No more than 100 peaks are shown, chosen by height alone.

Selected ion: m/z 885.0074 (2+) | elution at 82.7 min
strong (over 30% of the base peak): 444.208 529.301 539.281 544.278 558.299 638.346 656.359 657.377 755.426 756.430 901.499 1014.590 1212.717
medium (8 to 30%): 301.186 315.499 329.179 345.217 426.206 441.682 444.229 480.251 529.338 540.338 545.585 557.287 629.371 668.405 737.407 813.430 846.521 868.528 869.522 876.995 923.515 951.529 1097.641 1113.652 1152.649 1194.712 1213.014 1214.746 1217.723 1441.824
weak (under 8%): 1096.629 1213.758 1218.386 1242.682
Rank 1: SGAIDIVVIDSVAALTPK
Confidence: very likely, 90%
Modified residues: none | Monoisotopic mass: 1767.9982 Da | Intensity explained: 62% | Source protein: Protein RecA (recA, A0A1J7CBC5) | Location: 137-154 | Protein's organism: Flavobacterium johnsoniae | Measured neutral mass: 1768.000 Da
Peaks accounted for:
301.19 a4
329.18 b4
345.22 y3
426.21 b5-H2O
444.21 b5
529.30 a6
529.34 y5
539.28 b6-H2O
557.29 b6
638.35 b7-H2O
656.36 b7
737.41 b8-H2O
755.43 b8
756.43 b8 isotope
868.53 b9
901.50 y9
1014.59 y10
1096.63 y11-NH3
1113.65 y11
1194.71 y12-H2O
1212.72 y12

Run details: Derived from Flavobacterium johnsoniae. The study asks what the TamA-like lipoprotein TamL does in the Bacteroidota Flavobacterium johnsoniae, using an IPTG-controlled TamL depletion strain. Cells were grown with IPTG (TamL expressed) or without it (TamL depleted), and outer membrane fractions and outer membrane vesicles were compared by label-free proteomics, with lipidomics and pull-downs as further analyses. Sample details: medium: CYE medium. The protease here was trypsin. Instrument | timsTOF Pro.